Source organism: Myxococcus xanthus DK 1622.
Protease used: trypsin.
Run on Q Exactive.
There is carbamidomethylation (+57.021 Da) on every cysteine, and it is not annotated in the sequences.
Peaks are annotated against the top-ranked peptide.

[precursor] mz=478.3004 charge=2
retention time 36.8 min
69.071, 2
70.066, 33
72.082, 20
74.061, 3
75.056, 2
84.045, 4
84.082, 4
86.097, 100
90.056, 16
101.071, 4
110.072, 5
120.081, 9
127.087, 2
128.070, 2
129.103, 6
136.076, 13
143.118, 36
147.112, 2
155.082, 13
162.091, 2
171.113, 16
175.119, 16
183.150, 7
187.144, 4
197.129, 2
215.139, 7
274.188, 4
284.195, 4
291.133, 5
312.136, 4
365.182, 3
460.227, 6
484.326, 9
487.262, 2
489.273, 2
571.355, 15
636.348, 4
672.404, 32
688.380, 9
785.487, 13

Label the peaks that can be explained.
175.12 [y1+]; 274.19 [y2+]; 484.33 [y4+]; 571.36 [y5+]; 672.40 [y6+]; 785.49 [y7+]; 171.11 [b2+]; 284.20 [b3+]; 143.12 [a2+]; 187.14 [internal IT-CO]; 197.13 [internal IT-H2O]; 215.14 [internal IT]; 70.07 [immonium P]; 72.08 [immonium V]; 74.06 [immonium T]; 86.10 [immonium L/I]

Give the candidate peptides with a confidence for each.
GIITSPLVR
Assignment confidence: 0.99

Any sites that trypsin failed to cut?
The peptide contains none.